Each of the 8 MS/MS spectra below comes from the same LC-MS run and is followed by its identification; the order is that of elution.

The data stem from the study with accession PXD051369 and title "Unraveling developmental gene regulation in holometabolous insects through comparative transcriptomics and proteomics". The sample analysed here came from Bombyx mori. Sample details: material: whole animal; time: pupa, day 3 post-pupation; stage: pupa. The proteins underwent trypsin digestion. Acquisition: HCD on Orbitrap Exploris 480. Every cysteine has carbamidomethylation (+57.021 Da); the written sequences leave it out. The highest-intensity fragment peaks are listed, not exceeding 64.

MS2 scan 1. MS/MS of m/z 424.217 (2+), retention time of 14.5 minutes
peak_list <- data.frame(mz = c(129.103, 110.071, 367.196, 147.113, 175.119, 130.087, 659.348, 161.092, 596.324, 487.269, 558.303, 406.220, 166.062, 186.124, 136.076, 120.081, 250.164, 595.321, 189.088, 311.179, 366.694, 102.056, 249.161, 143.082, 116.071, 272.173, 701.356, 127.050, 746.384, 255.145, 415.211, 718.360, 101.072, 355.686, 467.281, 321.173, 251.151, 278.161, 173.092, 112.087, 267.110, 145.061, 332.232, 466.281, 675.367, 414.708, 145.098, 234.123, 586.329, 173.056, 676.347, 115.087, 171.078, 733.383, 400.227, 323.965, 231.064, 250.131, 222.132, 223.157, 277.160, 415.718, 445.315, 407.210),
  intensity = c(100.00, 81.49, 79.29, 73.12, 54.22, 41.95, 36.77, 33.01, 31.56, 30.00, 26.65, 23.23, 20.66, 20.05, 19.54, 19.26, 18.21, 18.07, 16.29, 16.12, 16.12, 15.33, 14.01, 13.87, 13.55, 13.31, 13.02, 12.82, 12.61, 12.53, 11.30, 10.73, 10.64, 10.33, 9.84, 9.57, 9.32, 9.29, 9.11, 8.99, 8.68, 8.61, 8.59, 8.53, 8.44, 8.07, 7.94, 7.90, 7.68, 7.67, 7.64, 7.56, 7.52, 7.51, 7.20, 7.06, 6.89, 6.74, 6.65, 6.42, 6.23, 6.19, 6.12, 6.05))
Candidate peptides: {"TSTASQPR": "99%"}
Chemical formula: C33H58N12O14 | Bonds covered: 7 of 7 | Neutral mass: 846.419 Da
Fragment assignments: 175.119 = y1, 659.348 = y6, 161.092 = a2, 487.269 = y4, 558.303 = y5, 189.088 = b2, 272.173 = y2, 746.384 = y7, 255.145 = y2-NH3, 415.211 = prec-H2O^2+, 101.072 = Imm-Q, 321.173 = y6-H2O^2+, 112.087 = Imm-R-NH3, 171.078 = b2-H2O, 400.227 = y3

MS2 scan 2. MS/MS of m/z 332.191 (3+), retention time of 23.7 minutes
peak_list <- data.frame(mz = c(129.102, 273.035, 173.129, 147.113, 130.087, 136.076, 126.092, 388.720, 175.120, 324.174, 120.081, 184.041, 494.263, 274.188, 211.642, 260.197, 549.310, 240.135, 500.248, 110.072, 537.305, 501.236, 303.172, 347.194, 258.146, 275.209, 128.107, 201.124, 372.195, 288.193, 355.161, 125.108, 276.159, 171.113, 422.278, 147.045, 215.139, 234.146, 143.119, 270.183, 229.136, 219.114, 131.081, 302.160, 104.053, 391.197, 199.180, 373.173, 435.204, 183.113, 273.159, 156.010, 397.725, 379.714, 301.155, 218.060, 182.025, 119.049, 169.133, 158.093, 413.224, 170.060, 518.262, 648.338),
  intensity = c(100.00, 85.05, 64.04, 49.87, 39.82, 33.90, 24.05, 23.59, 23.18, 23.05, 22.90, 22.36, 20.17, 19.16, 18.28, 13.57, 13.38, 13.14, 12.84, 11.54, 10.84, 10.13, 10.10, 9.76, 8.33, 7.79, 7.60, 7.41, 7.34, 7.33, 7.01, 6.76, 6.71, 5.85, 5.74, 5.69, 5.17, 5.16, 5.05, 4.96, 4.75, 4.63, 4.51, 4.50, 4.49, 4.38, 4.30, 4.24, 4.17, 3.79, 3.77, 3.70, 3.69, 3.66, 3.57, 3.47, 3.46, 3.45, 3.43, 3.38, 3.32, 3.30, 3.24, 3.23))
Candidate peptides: {"SIEKDFKK": "99%"}
Chemical formula: C45H75N11O14 | Bonds covered: 5 of 7 | Neutral mass: 993.551 Da
Fragment assignments: 129.102 = y1-H2O, 173.129 = a2, 147.113 = y1, 130.087 = y1-NH3, 388.720 = y6-H2O^2+, 120.081 = Imm-F, 211.642 = y3^2+, 537.305 = y4, 275.209 = y2, 201.124 = b2, 355.161 = internal EKD-H2O, 422.278 = y3, 391.197 = internal KDF, 373.173 = internal EKD, 183.113 = b2-H2O, 397.725 = y6^2+

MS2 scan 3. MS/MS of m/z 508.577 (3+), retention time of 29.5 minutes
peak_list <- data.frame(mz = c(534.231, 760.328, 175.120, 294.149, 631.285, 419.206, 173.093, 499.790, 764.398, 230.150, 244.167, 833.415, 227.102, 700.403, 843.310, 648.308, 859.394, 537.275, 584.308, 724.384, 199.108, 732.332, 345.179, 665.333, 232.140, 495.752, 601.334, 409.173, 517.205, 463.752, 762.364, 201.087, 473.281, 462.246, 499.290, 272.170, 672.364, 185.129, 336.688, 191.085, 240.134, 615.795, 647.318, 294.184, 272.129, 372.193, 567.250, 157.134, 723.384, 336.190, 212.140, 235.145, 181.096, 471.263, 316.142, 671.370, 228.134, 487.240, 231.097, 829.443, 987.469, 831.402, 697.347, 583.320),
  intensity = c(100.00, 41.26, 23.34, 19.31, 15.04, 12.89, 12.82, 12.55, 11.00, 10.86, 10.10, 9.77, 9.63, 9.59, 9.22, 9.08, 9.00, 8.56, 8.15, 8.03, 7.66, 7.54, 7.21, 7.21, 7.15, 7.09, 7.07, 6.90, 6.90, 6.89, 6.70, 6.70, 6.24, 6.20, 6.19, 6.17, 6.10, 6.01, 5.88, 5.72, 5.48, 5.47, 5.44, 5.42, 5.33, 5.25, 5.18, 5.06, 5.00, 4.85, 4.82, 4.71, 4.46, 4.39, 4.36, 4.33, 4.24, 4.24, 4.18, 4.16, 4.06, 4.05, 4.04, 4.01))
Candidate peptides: {"RFDDPEVQKDM(+15.99)K": "99%"}
Chemical formula: C64H102N18O23S | Bonds covered: 8 of 11 | Neutral mass: 1522.709 Da
Fragment assignments: 534.231 = b4, 760.328 = b6, 294.149 = y2, 631.285 = b5, 419.206 = b3, 764.398 = y6, 230.150 = y2-CH4SO, 227.102 = internal PE, 700.403 = y6-CH4SO, 648.308 = y5-NH3, 859.394 = b7, 537.275 = y4, 199.108 = internal PE-CO, 732.332 = a6, 345.179 = y3-CH4SO, 665.333 = y5, 495.752 = y8^2+, 601.334 = y5-CH4SO, 409.173 = y3, 517.205 = b4-NH3, 463.752 = y8-CH4SO^2+, 762.364 = prec^2+, 615.795 = b10^2+, 647.318 = y5-H2O, 316.142 = b5^2+, 228.134 = internal VQ, 487.240 = y8-NH3^2+, 829.443 = y7-CH4SO, 987.469 = b8, 831.402 = a7

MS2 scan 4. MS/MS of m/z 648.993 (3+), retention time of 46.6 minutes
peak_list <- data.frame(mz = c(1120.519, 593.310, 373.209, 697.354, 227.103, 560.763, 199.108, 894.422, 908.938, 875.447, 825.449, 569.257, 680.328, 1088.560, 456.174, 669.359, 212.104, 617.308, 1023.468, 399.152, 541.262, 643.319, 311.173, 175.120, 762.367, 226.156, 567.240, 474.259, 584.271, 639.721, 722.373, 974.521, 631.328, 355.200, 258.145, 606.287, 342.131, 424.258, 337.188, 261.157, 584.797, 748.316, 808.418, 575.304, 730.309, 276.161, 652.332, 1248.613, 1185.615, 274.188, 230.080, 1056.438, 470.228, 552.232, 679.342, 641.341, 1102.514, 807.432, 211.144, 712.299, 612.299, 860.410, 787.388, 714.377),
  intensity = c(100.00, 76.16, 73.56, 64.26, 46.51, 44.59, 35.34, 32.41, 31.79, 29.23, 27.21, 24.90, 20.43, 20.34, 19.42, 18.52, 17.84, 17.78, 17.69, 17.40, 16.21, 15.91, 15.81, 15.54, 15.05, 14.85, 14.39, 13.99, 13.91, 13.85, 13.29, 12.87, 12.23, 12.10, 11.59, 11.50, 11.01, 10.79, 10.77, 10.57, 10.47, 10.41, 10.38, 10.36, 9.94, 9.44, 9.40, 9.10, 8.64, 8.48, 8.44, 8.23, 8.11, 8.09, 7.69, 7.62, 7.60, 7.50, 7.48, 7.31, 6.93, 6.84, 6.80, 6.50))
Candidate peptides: {"KPEDNLKPEGDFTTPEK": "99%"}
Chemical formula: C85H133N21O31 | Bonds covered: 14 of 16 | Neutral mass: 1943.957 Da
Fragment assignments: 1120.519 = y10, 373.209 = y3, 697.354 = b6, 227.103 = b4-NH3^2+, 560.763 = y10^2+, 199.108 = internal TP, 894.422 = y8, 908.938 = y16^2+, 825.449 = b7, 569.257 = internal PEDNL, 680.328 = b6-NH3, 456.174 = internal PEDN, 669.359 = a6, 1023.468 = y9, 399.152 = internal PEGD, 643.319 = prec-NH3^3+, 226.156 = b2, 567.240 = b5-NH3, 474.259 = y4, 584.271 = b5, 722.373 = y6, 355.200 = b3, 258.145 = y2-H2O, 342.131 = internal PED, 337.188 = b3-H2O, 808.418 = b7-NH3, 575.304 = y5, 276.161 = y2, 1248.613 = y11, 230.080 = internal DN, 470.228 = b4, 679.342 = b6-H2O, 1102.514 = y10-H2O, 807.432 = b7-H2O, 612.299 = b11^2+, 860.410 = y15^2+
Further peaks fit a co-eluting peptide: IPNVIDEEKNK (2+), giving 211.144 = b2, 261.157 = y2, 424.258 = b4, 762.367 = y6, 875.447 = y7, 974.521 = y8, 1088.560 = y9, 1185.615 = y10

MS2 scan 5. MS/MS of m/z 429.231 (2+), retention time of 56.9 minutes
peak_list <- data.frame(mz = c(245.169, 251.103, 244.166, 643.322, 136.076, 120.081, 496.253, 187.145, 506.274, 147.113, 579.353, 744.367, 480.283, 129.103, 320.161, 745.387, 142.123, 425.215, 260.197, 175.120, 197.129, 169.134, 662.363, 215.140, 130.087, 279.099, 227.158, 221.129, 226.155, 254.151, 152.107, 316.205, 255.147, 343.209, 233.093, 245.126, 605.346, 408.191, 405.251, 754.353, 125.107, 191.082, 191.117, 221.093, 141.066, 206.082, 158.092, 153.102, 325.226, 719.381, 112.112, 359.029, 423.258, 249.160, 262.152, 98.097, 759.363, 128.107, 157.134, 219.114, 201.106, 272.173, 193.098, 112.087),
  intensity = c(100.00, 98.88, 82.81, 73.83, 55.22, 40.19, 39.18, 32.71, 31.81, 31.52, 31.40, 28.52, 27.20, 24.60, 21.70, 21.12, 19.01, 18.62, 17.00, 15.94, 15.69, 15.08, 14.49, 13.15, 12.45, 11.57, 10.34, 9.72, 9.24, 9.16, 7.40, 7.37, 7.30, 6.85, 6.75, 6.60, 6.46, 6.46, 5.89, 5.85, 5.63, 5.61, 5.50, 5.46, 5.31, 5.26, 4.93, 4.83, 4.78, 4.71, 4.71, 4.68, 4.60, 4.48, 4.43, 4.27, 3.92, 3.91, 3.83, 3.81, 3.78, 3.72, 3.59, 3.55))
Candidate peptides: {"LTFAYSR": "99%"}
Chemical formula: C40H60N10O11 | Bonds covered: 6 of 6 | Neutral mass: 856.447 Da
Fragment assignments: 643.322 = y5, 136.076 = Imm-Y, 120.081 = Imm-F, 496.253 = y4, 187.145 = a2, 744.367 = y6, 320.161 = internal TFA, 425.215 = y3, 175.120 = y1, 197.129 = b2-H2O, 215.140 = b2, 245.126 = y2-NH3, 408.191 = y3-NH3, 158.092 = y1-NH3, 262.152 = y2, 112.087 = Imm-R-NH3

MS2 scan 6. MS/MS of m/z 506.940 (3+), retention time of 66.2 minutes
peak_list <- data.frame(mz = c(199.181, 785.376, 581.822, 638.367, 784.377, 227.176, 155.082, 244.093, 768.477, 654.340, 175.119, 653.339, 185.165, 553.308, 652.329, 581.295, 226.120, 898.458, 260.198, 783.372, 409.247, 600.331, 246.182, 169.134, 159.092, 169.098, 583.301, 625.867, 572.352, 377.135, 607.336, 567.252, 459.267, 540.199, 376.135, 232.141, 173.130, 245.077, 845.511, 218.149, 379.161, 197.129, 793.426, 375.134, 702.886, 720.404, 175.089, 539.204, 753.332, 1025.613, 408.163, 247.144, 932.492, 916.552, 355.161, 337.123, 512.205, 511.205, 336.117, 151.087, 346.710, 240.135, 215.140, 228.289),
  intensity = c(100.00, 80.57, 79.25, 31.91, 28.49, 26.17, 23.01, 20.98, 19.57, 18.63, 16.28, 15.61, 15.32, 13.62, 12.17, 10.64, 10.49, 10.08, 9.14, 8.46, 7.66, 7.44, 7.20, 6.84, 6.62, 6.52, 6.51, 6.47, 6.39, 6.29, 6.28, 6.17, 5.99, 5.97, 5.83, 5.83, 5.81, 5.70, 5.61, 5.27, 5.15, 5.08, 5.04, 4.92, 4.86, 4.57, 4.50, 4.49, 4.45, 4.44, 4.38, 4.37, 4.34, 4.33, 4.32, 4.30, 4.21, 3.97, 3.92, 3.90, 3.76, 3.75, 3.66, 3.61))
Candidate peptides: {"GGELGGVRGEALTFR": "90%"}
Chemical formula: C65H107N21O21 | Bonds covered: 6 of 14 | Neutral mass: 1517.798 Da
Fragment assignments: 581.822 = y11^2+, 638.367 = y12^2+, 244.093 = b3, 175.119 = y1, 553.308 = y10^2+, 793.426 = y7, 702.886 = y13^2+, 932.492 = y8-NH3

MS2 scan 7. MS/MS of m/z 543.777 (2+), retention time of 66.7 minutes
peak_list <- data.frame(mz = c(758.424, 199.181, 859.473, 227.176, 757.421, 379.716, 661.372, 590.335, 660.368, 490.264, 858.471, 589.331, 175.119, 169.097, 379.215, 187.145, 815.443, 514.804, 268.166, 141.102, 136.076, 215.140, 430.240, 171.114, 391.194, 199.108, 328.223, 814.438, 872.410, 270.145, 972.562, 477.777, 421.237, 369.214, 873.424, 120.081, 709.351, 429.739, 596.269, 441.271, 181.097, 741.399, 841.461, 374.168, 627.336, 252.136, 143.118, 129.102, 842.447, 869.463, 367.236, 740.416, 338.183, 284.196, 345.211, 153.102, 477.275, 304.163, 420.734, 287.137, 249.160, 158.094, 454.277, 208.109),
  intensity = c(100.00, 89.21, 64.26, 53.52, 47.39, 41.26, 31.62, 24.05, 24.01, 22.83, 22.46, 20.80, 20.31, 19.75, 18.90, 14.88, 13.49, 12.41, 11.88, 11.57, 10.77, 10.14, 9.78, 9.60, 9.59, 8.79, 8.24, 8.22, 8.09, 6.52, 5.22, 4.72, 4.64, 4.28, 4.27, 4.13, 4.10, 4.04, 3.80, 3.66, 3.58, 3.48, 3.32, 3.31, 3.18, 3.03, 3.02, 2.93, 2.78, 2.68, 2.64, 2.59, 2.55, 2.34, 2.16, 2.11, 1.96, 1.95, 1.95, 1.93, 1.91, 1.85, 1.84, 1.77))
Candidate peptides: {"TLYLEEYR": "90%"}
Chemical formula: C50H75N11O16 | Bonds covered: 5 of 7 | Neutral mass: 1085.539 Da
Fragment assignments: 175.119 = y1, 187.145 = a2, 136.076 = Imm-Y, 215.140 = b2, 872.410 = y6, 709.351 = y5, 596.269 = y4, 338.183 = y2, 158.094 = y1-NH3
Further peaks fit a co-eluting peptide: LITPAVVSER (2+), giving 227.176 = b2, 304.163 = y2, 328.223 = b3, 391.194 = y3, 490.264 = y4, 589.331 = y5, 660.368 = y6, 757.421 = y7, 858.471 = y8

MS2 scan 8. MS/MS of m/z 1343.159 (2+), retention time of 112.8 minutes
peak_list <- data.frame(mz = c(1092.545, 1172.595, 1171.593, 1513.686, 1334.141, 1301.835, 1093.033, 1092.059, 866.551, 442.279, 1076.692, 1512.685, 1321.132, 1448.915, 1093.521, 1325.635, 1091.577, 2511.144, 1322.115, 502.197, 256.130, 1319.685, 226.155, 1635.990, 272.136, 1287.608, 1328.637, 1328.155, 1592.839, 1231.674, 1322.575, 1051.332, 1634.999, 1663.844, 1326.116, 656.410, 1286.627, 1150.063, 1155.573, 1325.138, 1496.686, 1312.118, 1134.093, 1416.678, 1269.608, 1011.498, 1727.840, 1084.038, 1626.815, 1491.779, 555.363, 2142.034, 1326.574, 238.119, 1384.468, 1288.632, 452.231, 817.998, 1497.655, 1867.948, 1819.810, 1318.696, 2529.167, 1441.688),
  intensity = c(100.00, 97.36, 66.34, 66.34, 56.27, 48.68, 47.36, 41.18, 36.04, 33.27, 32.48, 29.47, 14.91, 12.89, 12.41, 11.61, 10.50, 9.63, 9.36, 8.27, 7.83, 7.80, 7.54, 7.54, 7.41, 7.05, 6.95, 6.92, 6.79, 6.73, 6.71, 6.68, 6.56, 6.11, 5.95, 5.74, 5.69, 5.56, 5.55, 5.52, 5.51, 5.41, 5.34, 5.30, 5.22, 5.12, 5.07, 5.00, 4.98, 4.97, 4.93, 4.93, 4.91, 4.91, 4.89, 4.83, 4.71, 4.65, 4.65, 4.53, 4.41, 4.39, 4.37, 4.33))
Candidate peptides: {"SESDSAEDDDWFPKPIPITIPLGR": "90%"}
Chemical formula: C120H181N29O41 | Bonds covered: 9 of 23 | Neutral mass: 2684.303 Da
Fragment assignments: 1334.141 = prec-H2O^2+, 1301.835 = y12, 866.551 = y8, 442.279 = y4, 1076.692 = y10, 1448.915 = y13, 1635.990 = y14 M+1, 1051.332 = b10, 1634.999 = y14, 656.410 = y6, 1134.093 = y20^2+, 555.363 = y5, 1384.468 = b12, 817.998 = y14^2+